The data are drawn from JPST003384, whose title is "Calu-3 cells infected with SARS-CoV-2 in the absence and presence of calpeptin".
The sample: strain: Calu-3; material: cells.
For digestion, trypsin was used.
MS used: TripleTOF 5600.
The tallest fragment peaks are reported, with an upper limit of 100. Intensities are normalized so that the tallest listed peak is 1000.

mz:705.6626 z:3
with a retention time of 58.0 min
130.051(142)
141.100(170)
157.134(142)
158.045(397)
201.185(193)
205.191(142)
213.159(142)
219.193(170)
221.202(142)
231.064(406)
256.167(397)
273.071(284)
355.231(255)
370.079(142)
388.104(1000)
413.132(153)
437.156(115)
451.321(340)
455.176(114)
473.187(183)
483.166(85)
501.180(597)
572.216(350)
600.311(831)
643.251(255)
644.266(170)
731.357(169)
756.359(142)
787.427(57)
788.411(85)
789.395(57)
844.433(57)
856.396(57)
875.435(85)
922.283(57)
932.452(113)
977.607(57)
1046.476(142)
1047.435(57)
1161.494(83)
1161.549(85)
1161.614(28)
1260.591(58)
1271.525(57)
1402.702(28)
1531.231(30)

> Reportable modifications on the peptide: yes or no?
Yes, specifically acetylation on the N-terminus, methylthio (MMTS) blocking on C16 and an iTRAQ 8-plex tag on K17.

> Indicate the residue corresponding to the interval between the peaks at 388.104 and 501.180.
The residue matching the gap of 113.076 is leucine or isoleucine (L/I), residue mass 113.084.

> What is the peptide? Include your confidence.
1. (ac)-DDDIAALVVDNGSGMC(mmts)K(itraq8) (99%)

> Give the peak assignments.
130.05 → a1+
158.05 → b1+
213.16 → internal LV
256.17 → internal IAA
273.07 → b2+
388.10 → b3+
451.32 → y1+
473.19 → a4+
483.17 → b4-H2O+
501.18 → b4+
572.22 → b5+
600.31 → y2+
643.25 → b6+
731.36 → y3+
1046.48 → y7+
1161.49 → y8+
1260.59 → y9+

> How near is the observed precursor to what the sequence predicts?
The calculated m/z comes out at 705.6618, for an error of +1.1 ppm.

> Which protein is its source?
Actin, cytoplasmic 1 (ACTB, P60709), residues 2 to 18.

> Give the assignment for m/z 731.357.
m/z 731.357: y3+, the last 3 residues (MCK), charge 1+.